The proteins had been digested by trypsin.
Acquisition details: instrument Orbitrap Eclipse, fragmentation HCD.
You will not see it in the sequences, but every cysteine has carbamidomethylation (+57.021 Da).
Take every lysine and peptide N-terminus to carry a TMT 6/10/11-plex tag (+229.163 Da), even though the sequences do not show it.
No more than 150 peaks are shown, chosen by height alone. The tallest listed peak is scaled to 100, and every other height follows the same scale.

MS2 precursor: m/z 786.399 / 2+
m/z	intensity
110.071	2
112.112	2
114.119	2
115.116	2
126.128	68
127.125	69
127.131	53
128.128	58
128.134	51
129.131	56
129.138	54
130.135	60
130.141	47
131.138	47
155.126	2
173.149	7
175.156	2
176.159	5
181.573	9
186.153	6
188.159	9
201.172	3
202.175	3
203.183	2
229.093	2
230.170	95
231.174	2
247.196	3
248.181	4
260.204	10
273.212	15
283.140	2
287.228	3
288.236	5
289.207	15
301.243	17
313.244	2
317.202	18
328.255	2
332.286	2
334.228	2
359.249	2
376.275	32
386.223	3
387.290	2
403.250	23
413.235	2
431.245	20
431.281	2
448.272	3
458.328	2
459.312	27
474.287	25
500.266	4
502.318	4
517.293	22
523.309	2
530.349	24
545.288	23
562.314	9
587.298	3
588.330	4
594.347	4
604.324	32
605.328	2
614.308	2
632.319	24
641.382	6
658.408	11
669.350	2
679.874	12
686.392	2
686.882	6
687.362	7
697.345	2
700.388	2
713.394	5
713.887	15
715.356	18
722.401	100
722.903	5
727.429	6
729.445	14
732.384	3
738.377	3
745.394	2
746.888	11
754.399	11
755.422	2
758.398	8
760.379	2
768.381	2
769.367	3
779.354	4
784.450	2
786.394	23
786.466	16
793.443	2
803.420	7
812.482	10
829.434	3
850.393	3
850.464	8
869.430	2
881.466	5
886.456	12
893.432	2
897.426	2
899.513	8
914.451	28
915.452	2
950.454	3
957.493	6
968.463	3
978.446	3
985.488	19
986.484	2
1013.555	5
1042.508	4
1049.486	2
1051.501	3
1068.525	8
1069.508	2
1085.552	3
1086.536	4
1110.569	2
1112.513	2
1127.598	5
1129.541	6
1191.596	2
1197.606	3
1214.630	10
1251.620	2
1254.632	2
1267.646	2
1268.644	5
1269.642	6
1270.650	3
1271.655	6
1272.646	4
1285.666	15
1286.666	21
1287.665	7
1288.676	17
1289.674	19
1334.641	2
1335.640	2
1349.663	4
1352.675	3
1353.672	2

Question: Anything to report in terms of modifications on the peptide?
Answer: Yes. To be listed: oxidation on M5 and oxidation on M9.

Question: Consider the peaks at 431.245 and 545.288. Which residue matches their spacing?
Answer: Taking the difference yields 114.043, in agreement with asparagine (N), residue mass 114.043.

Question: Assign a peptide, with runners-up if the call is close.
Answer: SNNSM(ox)AQAM(ox)K 99%

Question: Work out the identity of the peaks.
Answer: 722.401 -> y4, 230.170 -> cleaved tag, 127.125 -> tag reporter, 126.128 -> tag reporter, 130.135 -> tag reporter, 128.128 -> tag reporter, 129.131 -> tag reporter, 129.138 -> tag reporter, 127.131 -> tag reporter, 128.134 -> tag reporter, 130.141 -> tag reporter, 131.138 -> tag reporter, 604.324 -> a4, 376.275 -> y1, 914.451 -> b7-CH4SO, 459.312 -> y2-CH4SO, 530.349 -> y3-CH4SO, 632.319 -> b4, 403.250 -> a2, 545.288 -> b3, 786.394 -> prec++, 517.293 -> a3, 431.245 -> b2, 985.488 -> b8-CH4SO, 715.356 -> b5-CH4SO, 317.202 -> b1, 289.207 -> a1, 729.445 -> y5-CH4SO, 754.399 -> prec-CH4SO++, 658.408 -> y4-CH4SO, 779.354 -> b5, 594.347 -> y3, 978.446 -> b7, 950.454 -> a7, 850.393 -> b6, 614.308 -> b4-H2O, 986.484 -> b8-CH4SO isotope, 793.443 -> y5, 413.235 -> b2-H2O, 523.309 -> y2, 605.328 -> a4 isotope, 1049.486 -> b8, 231.174 -> cleaved tag isotope, 915.452 -> b7-CH4SO isotope, 1191.596 -> y9-CH4SO, 359.249 -> y1-NH3

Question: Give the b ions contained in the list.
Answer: b1, b2, b3, b4, b5, b6, b7 and b8.

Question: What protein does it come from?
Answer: Charged multivesicular body protein 2a (Chmp2a, Q9DB34), residues 95 to 104.

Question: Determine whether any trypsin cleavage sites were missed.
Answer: None were missed.